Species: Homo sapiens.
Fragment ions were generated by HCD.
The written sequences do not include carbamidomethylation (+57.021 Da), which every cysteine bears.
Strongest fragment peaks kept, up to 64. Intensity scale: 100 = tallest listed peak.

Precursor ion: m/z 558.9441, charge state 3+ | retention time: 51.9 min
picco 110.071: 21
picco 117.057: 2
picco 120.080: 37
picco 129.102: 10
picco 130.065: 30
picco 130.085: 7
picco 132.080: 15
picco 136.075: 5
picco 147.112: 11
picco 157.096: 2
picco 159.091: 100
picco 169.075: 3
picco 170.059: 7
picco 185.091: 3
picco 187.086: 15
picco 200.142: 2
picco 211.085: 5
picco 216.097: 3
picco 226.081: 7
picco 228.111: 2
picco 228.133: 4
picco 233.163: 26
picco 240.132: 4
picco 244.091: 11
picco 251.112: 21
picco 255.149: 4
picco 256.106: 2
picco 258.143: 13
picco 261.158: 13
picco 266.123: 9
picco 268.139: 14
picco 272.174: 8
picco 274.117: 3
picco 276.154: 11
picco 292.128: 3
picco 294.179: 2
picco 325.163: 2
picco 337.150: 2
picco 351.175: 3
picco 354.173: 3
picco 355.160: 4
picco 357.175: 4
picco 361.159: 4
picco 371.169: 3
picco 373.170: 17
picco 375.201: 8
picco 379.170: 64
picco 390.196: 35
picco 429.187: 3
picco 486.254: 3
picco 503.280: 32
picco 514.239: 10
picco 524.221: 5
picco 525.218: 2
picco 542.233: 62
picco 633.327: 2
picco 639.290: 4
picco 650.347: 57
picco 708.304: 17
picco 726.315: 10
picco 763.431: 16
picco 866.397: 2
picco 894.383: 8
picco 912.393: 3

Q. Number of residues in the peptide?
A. Residue count: 13.

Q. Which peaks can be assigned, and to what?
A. 110.071 [H immonium], 120.080 [F immonium], 129.102 [y1-H2O], 130.085 [y1-NH3], 136.075 [Y immonium], 147.112 [y1], 157.096 [int PS-CO], 159.091 [W immonium], 185.091 [int PS], 187.086 [y3-NH3++], 216.097 [int NE-CO], 226.081 [int NE-H2O], 228.133 [int IN], 233.163 [int IF-CO], 244.091 [int NE], 251.112 [b2], 256.106 [int SW-H2O], 258.143 [y2-H2O], 261.158 [int IF], 266.123 [int HQ], 274.117 [int SW], 276.154 [y2], 292.128 [int QY], 351.175 [a3], 357.175 [int INE], 361.159 [b3-H2O], 371.169 [int PSW], 373.170 [y3-NH3], 375.201 [int FIN], 379.170 [b3], 390.196 [y3], 429.187 [int HQY], 486.254 [y4-NH3], 503.280 [y4], 514.239 [a4], 524.221 [b4-H2O], 542.233 [b4], 633.327 [y5-NH3], 639.290 [b5], 650.347 [y5], 708.304 [b6-H2O], 726.315 [b6], 763.431 [y6], 894.383 [b7-H2O], 912.393 [b7]

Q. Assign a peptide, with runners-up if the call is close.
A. [Acetyl]-AHQYPSWIFINEK - very strong

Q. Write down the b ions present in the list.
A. b2, b3, b4, b5, b6 and b7.